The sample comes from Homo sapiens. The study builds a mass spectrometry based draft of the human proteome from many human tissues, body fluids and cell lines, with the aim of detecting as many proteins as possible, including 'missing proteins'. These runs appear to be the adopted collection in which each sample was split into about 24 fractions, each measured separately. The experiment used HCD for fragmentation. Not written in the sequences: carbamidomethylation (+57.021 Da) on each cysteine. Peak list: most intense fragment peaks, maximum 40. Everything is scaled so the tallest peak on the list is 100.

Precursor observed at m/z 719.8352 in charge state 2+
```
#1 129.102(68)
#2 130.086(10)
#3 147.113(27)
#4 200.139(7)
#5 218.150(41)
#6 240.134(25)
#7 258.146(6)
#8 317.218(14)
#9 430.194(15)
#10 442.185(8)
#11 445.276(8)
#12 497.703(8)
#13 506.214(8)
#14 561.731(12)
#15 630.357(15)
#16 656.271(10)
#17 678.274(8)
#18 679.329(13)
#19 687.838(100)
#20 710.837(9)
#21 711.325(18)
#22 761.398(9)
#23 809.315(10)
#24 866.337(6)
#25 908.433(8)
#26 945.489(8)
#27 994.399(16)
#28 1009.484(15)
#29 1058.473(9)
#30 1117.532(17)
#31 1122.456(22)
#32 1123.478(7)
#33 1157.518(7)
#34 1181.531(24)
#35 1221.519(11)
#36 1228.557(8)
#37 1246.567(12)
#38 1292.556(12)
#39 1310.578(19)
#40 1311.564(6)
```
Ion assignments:
147.11 y_1
218.15 y_2
317.22 y_3
445.28 y_4
630.36 y_6
761.40 y_7
908.43 y_8
1009.48 y_9
1181.53 y_11
1310.58 y_12
258.15 b_2
430.19 b_4
678.27 b_6
809.32 b_7
866.34 b_8
994.40 b_9
497.70 b_9++
1122.46 b_10
561.73 b_10++
1221.52 b_11
1292.56 b_12
129.10 y_1-H2O
130.09 y_1-NH3
200.14 y_2-H2O
945.49 y_9-CH4SO
1117.53 y_11-CH4SO
1246.57 y_12-CH4SO
240.13 b_2-H2O
1157.52 b_11-CH4SO
1228.56 b_12-CH4SO
687.84 p-CH4SO++
710.84 p-H2O++
711.33 p-NH3++
Proposed peptides:
1. KEGDTM(+15.99)MGQQVAK [98%]
Modified residues: oxidation on M6; Elemental formula: C57H99N17O22S2; Calculated mass: 1437.6592 Da; Precursor mass error: -2.3 ppm; Intensity explained: 91%; Cleavages seen: 11 of 12; Order taken from the database: G3-D4